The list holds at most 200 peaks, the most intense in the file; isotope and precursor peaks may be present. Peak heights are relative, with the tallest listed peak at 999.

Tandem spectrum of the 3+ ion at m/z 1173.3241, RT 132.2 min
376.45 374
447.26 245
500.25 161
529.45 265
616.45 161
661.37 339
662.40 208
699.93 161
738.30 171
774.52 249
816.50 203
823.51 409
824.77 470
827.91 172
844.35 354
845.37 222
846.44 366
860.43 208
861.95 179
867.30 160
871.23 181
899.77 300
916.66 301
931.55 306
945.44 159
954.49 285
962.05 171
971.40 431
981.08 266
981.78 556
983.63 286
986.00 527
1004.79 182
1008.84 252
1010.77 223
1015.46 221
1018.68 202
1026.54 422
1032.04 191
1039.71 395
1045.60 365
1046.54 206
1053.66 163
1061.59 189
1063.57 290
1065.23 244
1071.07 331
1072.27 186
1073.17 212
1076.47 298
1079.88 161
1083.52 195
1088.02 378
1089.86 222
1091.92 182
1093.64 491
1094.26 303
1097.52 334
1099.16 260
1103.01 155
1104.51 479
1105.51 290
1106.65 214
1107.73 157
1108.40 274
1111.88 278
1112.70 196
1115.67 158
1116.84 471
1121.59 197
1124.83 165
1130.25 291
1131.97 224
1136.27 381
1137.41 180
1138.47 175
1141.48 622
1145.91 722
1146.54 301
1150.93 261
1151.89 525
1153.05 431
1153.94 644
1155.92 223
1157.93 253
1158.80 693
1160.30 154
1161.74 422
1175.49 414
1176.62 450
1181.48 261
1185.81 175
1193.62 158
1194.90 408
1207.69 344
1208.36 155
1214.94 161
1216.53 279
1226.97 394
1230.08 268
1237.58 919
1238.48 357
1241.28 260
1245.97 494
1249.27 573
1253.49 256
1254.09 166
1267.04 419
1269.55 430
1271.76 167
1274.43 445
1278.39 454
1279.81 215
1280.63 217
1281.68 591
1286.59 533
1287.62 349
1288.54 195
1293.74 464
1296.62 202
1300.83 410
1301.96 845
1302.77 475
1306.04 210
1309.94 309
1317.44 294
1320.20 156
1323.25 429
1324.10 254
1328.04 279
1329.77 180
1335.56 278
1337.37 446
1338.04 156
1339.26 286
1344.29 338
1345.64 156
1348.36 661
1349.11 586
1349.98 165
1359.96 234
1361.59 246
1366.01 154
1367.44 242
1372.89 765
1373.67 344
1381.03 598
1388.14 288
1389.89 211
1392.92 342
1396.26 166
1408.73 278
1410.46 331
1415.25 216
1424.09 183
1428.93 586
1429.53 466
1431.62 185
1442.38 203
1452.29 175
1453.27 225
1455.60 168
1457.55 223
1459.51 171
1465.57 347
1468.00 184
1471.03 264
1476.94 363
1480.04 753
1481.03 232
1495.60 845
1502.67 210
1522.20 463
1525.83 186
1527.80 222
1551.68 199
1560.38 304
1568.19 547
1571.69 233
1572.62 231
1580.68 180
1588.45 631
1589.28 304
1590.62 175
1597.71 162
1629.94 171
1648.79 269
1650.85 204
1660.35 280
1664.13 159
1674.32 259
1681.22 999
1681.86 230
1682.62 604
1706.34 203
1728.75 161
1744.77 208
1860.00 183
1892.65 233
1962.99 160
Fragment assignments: y1+ 376.45; y2+ 447.26; b3+ 529.45; b4+ 616.45; y4+ 661.37; y5+ 774.52; b5+ 844.35; y7+ 916.66; y13++ 931.55; y14++ 981.78; y8+ 1045.60; y8+ isotope 1046.54; y16++ 1088.02; b7+ 1104.51; b7+ isotope 1105.51; y9+ 1158.80; b8+ 1175.49; y19++ 1207.69; b18++ 1237.58; y20++ 1281.68; b19++ 1301.96; b20++ 1337.37; y21++ 1338.04; b21++ 1372.89; b22++ 1429.53; b23++ 1480.04; y23++ 1495.60; y25++ 1588.45; b14+ 1744.77
First choice: [+229.1629]-LGESC[+125.0477]IFAPANVTSEK[+229.1629]EIQ[+0.9840]AALTLAK[+229.1629] [good, 95%]
Elemental formula: C149[13C]12H264N33[15N]3O48S
Monoisotopic mass: 3516.9358 Da
Error: +4.2 ppm
Matched intensity: 21%
Backbone bonds with an ion: 20 of 25
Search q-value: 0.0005
Protein: 3-hydroxyacyl-CoA dehydrogenase type-2 (Hsd17b10, O08756)
Location: 54-79
Precursor neutral mass: 3516.950 Da
Residues the ladder does not order: G2-E3, P9-A10, N11-V12, E15-E17

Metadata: Sample: Mus musculus. Digestion was done with trypsin. Tandem mass spectra were obtained on LTQ Orbitrap Velos by means of CID fragmentation. MS2 resolution: low (0.5 m/z tolerance).